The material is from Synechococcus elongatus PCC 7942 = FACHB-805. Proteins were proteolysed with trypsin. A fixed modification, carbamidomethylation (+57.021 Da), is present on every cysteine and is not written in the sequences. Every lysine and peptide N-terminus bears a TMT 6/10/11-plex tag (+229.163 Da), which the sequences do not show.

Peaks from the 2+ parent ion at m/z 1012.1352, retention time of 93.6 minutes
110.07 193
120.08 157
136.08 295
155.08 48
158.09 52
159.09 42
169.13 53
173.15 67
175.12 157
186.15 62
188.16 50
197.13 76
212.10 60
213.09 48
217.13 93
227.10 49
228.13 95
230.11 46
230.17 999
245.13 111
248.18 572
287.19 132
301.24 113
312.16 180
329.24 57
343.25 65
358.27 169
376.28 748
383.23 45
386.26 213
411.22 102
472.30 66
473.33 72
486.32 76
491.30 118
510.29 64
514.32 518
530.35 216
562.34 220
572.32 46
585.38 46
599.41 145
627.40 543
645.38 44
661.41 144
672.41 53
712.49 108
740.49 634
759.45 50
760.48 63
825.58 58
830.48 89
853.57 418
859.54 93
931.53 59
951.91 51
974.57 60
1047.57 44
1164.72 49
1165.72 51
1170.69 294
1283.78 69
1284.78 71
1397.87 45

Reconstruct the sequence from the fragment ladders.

Precursor m/z 1012.1352 at 2+ works out to 2022.256 Da neutral mass.

Reading the y ions from the C-terminus, with water plus a proton (19.018) as the start:
y1 376.28: +357.26 = K(+229.16)
y2 491.30: +115.02 = D
y3 562.34: +71.04 = A
y4 661.41: +99.07 = V
y5 760.48: +99.07 = V
y6 859.54: +99.06 = V
y7 974.57: +115.03 = D
y9 1170.69: +196.12 = maybe P + V; order not shown
y10 1283.78: +113.09 = L/I
Final y -> MH+: 739.48 = residues left unassigned

From a start of one proton (1.007), the b ions read from the N-terminal end:
b1 287.19: +286.18 = G with the terminal +229.16
b2 386.26: +99.07 = V
b3 514.32: +128.06 = Q
b4 627.40: +113.08 = L/I
b5 740.49: +113.09 = L/I
b6 853.57: +113.08 = L/I
b? 1164.72: +311.15 = residues left unassigned

Putting the steps together: GVQLLL(196.12 Da)DVVVADK. This is not a full sequence. Read L as L or I.

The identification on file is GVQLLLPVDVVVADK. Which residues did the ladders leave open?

196.12 Da is PV, whose residues add up to 196.121.
Its calculated mass is 2022.249 Da, and the precursor gives 2022.256.

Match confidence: 99%
Labelled peaks: y1 at 376.28, y2 at 491.30, y3 at 562.34, y4 at 661.41, y5 at 760.48, y6 at 859.54, y7 at 974.57, y9 at 1170.69, y10 at 1283.78, b1 at 287.19, b2 at 386.26, b3 at 514.32, b4 at 627.40, b5 at 740.49, b6 at 853.57, b9 at 1164.72, a2 at 358.27, a3 at 486.32, a4 at 599.41, a5 at 712.49, a6 at 825.58, int PV-CO at 169.13, int PV at 197.13, int VQ at 228.13, int PVD at 312.16, int PVDV at 411.22, int PVDVV at 510.29, tag ion at 230.17, b9 iso1 at 1165.72, y10 iso1 at 1284.78
Looks chimeric with: IELSSATQTEINLPFITATQDGPK [z=3] - b2 at 472.30, y2 at 473.33, y3 at 530.35, b3 at 585.38, y4 at 645.38, b4 at 672.41, b5 at 759.45, b6 at 830.48, b7 at 931.53